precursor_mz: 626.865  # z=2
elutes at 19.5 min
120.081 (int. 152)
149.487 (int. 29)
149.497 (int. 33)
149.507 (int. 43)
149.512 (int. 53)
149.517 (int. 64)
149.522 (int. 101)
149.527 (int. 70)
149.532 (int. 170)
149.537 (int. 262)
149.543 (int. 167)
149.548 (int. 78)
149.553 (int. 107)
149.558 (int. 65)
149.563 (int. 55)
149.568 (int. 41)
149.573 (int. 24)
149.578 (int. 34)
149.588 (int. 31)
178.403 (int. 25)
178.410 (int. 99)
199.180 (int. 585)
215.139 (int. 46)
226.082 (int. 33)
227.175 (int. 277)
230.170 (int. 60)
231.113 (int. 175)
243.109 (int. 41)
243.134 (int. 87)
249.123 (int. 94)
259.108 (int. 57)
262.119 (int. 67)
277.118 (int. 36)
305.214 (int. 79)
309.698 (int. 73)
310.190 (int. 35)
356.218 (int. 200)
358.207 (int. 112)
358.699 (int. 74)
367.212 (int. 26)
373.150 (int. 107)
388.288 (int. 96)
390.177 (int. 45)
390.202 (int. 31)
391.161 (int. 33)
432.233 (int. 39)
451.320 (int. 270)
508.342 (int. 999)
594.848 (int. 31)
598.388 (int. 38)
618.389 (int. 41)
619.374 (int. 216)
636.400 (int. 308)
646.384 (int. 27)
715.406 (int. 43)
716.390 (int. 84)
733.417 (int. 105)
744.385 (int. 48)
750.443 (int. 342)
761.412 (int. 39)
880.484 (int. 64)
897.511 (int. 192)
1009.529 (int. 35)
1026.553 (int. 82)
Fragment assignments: {"y(1)": 451.320, "y(2)": 508.342, "y(3)": 636.400, "y(4)": 750.443, "y(5)": 897.511, "y(6)": 1026.553, "b(2)": 227.175, "b(3)": 356.218, "y(3)-H2O": 618.389, "y(3)-NH3": 619.374, "y(4)-NH3": 733.417, "y(4)-NH3²⁺": 367.212, "y(5)-NH3": 880.484, "y(6)-NH3": 1009.529, "a(2)": 199.180, "int LE-CO": 215.139, "int NQ": 243.109, "int LE": 243.134, "int EF-CO": 249.123, "int EF-H2O": 259.108, "int FN": 262.119, "int EF": 277.118, "int EFN-H2O": 373.150, "int FNQ": 390.177, "int LEF": 390.202, "int EFN": 391.161, "imm F": 120.081, "whole tag": 305.214}
Plausible peptides:
1. LLEFNQGK(+304.21) | high, 99%
PTMs: a TMTpro tag on K8; Molecular formula: C51[13C]7H94N12[15N]2O16; Calculated monoisotopic mass: 1251.7148 Da; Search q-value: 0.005; Source protein: Glycine--tRNA ligase (GARS1, P41250); Location: 311-318; Protein's organism: Homo sapiens; Observed mass: 1251.715 Da; Order not fixed by the main ion series: none

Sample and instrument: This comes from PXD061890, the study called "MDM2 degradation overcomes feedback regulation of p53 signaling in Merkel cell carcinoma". Sample organism: Homo sapiens. Digest: trypsin. Fragmentation by HCD; spectra measured on Orbitrap Fusion Lumos.